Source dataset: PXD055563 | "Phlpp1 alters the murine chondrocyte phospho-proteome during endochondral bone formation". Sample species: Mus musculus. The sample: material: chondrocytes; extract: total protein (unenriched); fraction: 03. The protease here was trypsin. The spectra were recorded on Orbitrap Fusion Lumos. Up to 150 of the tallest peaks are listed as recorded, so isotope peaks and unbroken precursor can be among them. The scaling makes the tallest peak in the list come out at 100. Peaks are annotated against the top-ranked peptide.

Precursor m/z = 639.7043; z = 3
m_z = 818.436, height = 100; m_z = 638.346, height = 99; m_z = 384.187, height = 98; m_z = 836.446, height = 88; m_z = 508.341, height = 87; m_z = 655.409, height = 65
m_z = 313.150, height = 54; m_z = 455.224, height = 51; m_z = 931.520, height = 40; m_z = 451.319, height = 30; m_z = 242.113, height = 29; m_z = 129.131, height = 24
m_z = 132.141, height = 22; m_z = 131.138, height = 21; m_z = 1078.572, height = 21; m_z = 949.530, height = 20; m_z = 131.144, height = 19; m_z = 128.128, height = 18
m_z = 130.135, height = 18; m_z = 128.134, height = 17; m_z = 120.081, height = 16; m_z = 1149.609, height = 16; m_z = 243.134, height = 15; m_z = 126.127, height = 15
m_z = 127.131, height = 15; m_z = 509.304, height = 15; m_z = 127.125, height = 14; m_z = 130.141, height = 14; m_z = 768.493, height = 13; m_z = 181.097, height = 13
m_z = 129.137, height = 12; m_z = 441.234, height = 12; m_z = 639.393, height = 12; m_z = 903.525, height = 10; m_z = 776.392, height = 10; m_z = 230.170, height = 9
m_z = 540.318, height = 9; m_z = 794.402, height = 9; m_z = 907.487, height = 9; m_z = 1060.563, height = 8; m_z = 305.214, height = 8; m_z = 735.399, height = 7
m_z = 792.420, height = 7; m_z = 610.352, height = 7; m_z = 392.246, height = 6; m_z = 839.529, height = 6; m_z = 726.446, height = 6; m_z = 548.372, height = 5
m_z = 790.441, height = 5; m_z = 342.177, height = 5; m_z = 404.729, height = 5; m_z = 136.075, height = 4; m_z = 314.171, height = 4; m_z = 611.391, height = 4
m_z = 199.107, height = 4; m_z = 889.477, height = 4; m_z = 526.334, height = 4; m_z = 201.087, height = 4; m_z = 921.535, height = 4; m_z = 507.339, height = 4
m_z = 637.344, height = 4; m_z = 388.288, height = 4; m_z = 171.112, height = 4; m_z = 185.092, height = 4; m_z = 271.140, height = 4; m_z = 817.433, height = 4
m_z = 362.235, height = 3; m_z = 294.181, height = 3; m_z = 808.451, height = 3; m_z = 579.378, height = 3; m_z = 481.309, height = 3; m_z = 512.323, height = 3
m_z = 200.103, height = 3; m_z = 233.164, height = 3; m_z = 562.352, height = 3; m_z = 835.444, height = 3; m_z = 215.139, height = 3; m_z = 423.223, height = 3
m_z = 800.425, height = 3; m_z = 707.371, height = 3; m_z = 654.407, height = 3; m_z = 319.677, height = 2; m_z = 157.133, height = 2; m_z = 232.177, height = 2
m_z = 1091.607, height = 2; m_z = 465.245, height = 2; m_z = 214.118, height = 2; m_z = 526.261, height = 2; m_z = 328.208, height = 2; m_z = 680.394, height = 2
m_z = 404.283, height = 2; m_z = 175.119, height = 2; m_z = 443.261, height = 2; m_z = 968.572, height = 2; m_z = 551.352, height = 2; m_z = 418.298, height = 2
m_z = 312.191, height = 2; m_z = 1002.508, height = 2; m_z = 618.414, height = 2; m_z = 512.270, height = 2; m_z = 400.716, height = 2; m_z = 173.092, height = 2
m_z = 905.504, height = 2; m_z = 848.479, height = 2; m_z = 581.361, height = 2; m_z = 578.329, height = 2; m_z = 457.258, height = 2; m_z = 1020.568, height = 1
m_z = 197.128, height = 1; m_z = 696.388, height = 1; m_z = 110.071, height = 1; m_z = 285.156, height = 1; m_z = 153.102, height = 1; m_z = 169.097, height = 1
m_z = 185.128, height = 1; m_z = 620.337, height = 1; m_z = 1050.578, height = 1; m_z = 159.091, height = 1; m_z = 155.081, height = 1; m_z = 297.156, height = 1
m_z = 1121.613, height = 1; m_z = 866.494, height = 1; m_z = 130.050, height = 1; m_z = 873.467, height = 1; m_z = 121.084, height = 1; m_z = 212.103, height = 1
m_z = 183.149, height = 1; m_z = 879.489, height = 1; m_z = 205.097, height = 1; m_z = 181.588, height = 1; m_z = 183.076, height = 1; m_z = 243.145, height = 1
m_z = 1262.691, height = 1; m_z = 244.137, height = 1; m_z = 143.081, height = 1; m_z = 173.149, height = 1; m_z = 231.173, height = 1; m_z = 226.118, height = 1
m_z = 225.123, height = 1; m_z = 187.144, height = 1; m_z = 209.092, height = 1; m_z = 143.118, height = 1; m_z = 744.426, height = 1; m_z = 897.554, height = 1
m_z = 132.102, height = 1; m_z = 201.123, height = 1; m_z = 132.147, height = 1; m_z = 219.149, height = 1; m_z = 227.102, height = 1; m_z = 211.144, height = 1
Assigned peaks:
mz,ion
451.32,y1+ +K[TMTpro]
508.34,y2+ +G
655.41,y3+ +F
328.21,y3++
768.49,y4+ +L
839.53,y5+ +A
968.57,y6+ +E
362.24,b1+ +[TMTpro]-G
509.30,b2+ +F
735.40,b4+ +EP
836.45,b5+ +T
949.53,b6+ +L
1078.57,b7+ +E
1149.61,b8+ +A
1262.69,b9+ +L
696.39,y10-NH3++
620.34,b3-H2O+
818.44,b5-H2O+
931.52,b6-H2O+
1060.56,b7-H2O+
481.31,a2+
610.35,a3+
808.45,a5+
921.54,a6+
1050.58,a7+
1121.61,a8+
157.13,AL-CO internal
171.11,PT-CO internal
173.09,EA-CO internal
181.10,PT-H2O internal
183.08,EA-H2O internal
185.13,AL internal
187.14,TL-CO internal
197.13,TL-H2O internal
199.11,PT internal
201.09,EA internal
205.10,FG internal
209.09,EP-H2O internal
215.14,TL internal
225.12,LE-H2O internal
227.10,EP internal
243.13,LE internal
294.18,PTL-H2O internal
312.19,PTL internal
314.17,LEA internal
441.23,EPTL internal
512.27,PTLEA internal
120.08,immonium F
305.21,intact tag
126.13,tag reporter
127.13,tag reporter
127.13,tag reporter
128.13,tag reporter
128.13,tag reporter
129.13,tag reporter
129.14,tag reporter
130.14,tag reporter
130.14,tag reporter
131.14,tag reporter
131.14,tag reporter
132.14,tag reporter
132.15,tag reporter
121.08,immonium F 13C
244.14,LE internal 13C
Rank 1: [TMTpro]-GFEPTLEALFGK[TMTpro]
Probability correct: 99%
Modified residues: a TMTpro tag on the N-terminus and a TMTpro tag on K12; Error: +0.3 ppm; Matched intensity: 60%; Bond coverage: 10 of 11; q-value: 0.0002; Observed mass: 1916.091 Da; Order not fixed by the main ion series: E3-P4